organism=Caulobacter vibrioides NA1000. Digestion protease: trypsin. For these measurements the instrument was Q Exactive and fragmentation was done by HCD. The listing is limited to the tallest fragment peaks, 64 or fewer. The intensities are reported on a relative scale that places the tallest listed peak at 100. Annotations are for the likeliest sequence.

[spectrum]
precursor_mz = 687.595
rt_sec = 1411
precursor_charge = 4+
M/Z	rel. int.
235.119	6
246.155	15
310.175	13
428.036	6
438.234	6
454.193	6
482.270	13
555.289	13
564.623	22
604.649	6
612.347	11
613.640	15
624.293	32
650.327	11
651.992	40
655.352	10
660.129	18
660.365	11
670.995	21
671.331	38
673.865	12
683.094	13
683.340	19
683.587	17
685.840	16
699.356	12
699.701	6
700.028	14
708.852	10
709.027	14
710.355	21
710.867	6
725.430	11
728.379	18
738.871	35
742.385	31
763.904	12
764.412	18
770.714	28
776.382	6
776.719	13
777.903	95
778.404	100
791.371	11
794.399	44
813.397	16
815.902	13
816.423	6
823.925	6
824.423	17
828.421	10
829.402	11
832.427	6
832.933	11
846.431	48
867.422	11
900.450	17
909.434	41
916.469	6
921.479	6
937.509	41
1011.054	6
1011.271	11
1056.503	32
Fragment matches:
310.175,y2
438.234,y3
482.270,b4-H2O
564.623,b14+++
613.640,b15+++
624.293,y5
650.327,b10++
651.992,b16+++
670.995,b17+++
671.331,b17+++ 13C
683.094,prec-H2O++++
683.340,prec-NH3++++
683.587,prec-NH3++++ 13C
685.840,b11++
742.385,b12++
770.714,b20+++
776.382,y7-H2O
777.903,b13++
778.404,b13++ 13C
794.399,y7
813.397,b21+++
846.431,b14++
900.450,b7
909.434,y8
1056.503,y9
Shortlist: {"ITREVWDRNEAIAHFDGIGEQYK": "confident"}
Modified residues: none
Molecular formula: C122H183N35O38
Theoretical neutral mass: 2746.3463 Da
Explained intensity: 61%
Cleavages seen: 12 of 22
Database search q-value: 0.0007
Protein match: Threonine--tRNA ligase (thrS, B8GZS7)
Location: 139-161
Taxon: Caulobacter vibrioides
Order not fixed by the main ion series: I1-D7, R8-E10, G19-E20, Y22-K23